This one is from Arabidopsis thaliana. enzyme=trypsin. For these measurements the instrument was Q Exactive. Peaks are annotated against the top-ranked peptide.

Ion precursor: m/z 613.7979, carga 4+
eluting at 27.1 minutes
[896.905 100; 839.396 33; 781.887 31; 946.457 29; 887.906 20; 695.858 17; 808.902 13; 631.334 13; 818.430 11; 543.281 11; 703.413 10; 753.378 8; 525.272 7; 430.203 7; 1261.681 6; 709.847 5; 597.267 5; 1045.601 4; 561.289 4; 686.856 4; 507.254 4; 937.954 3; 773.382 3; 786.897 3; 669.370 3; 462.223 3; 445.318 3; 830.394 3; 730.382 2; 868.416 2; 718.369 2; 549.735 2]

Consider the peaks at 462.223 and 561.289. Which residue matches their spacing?
The gap amounts to 99.066; the matching residue is valine (V) at residue mass 99.068.

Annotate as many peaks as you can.
445.318	y4
703.413	y6 +EE
818.430	y7 +D
1045.601	y9 +VK
1261.681	y11 +SE
631.334	y11(2+)
695.858	y12(2+) +E
753.378	y13(2+) +D
781.887	y14(2+) +G
839.396	y15(2+) +D
896.905	y16(2+) +D
946.457	y17(2+) +V
462.223	b5
561.289	b6 +V
686.856	y12-H2O(2+)
773.382	y14-NH3(2+)
830.394	y15-H2O(2+)
887.906	y16-H2O(2+)
937.954	y17-NH3(2+)
543.281	b6-H2O

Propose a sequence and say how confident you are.
LSSSSVVDDGDESEVKDEEIGKK (prob. 99%)

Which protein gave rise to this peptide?
Copper ion transmembrane transporter (EMB1513, Q8LG21), residues 177 to 199.

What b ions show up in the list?
b5 and b6.

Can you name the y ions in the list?
y4, y6, y7, y9, y11, y12, y13, y14, y15, y16 and y17.